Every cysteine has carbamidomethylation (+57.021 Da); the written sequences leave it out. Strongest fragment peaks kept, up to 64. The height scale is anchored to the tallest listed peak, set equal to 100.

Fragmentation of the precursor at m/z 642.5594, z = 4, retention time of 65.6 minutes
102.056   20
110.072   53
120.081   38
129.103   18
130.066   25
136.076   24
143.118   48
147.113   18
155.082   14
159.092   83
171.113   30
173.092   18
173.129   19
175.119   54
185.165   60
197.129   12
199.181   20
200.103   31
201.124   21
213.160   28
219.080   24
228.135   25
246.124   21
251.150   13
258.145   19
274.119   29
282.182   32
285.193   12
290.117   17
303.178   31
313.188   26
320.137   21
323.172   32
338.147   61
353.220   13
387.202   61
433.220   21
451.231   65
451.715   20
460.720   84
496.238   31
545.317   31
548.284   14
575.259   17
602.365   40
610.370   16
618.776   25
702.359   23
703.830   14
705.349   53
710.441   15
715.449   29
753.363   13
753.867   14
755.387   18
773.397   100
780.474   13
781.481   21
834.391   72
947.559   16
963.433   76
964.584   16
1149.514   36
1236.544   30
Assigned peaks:
175.12,y(1) +R
303.18,y(2) +Q
545.32,y(3) +K(+114.04)
705.35,y(4) +C
834.39,y(5) +E
963.43,y(6) +E
1149.51,y(7) +W
575.26,y(7)(2+)
1236.54,y(8) +S
618.78,y(8)(2+)
703.83,y(10)(2+) +GL
753.36,y(11)(2+) +V
338.15,b(3) +EAH
451.23,b(4) +L
548.28,b(5) +P
323.17,b(6)(2+) +P
702.36,b(7) +G
773.40,b(8) +A
387.20,b(8)(2+)
460.72,b(9)(2+) +M(+15.99)
496.24,b(10)(2+) +A
320.14,b(3)-18
433.22,b(4)-18
755.39,b(8)-18
451.72,b(9)-18(2+)
102.06,a(1)
173.09,a(2)
143.12,internal-AV-28
155.08,internal-PG
171.11,internal-AV
173.13,internal-LS-28
201.12,internal-LS
219.08,internal-AM(+15.99)
228.14,internal-AVG
246.12,internal-SW-28
251.15,internal-HL
258.15,internal-GLS
274.12,internal-SW
290.12,internal-AM(+15.99)A
110.07,imm H
159.09,imm W
753.87,y(11)(2+)+i
Match: EAHLPPGAM(+15.99)AAVGLSWEECK(+114.04)QR
Conf.: secure
Other contenders: nothing close
Elemental formula: C109H171N33O35S2; Precursor mass error: +1.1 ppm; Share of listed intensity explained: 74%; Bonds covered: 18 of 21; Residues the ladder does not order: E1-H3, G13-L14

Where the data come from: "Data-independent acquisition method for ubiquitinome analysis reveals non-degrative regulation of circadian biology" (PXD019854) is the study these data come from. The sample was taken from Homo sapiens. Experimental condition: strain: U2OS; material: cells; treatment: MG132 (proteasome inhibitor); dose: 10 µM; time: 4 h; medium: DMEM with 10% fetal bovine serum; extract: diGly (K-ε-GG) antibody enrichment; fraction: pool P2. enzyme=trypsin. Instrument: Q Exactive, HCD.